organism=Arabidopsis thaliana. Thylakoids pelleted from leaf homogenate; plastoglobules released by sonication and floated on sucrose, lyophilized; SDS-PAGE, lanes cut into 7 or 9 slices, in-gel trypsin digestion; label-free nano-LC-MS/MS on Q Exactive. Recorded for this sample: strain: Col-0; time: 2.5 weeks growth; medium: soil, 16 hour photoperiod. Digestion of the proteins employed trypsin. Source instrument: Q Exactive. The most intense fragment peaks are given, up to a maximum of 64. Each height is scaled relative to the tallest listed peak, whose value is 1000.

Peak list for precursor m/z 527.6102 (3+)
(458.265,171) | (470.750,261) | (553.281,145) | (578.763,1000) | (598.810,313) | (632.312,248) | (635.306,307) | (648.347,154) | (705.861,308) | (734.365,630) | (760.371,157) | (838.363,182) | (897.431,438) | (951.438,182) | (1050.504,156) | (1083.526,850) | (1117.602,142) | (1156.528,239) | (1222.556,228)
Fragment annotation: 458.265 = y4; 553.281 = b10-H2O++; 598.810 = y10++; 632.312 = y5; 648.347 = y11++; 705.861 = y12++; 734.365 = y13++; 760.371 = y6; 897.431 = y7; 1083.526 = y9
Candidate: LGDVISVHQC[Propionamide]PDVK, 90%
Mods: propionamide on C10 | Elemental formula: C68H113N19O22S | Calculated monoisotopic mass: 1579.8028 Da | Precursor error: +3.8 ppm | Matched intensity: 56% | Cleavages seen: 9 of 13 | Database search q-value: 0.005 | Neutral mass: 1579.809 Da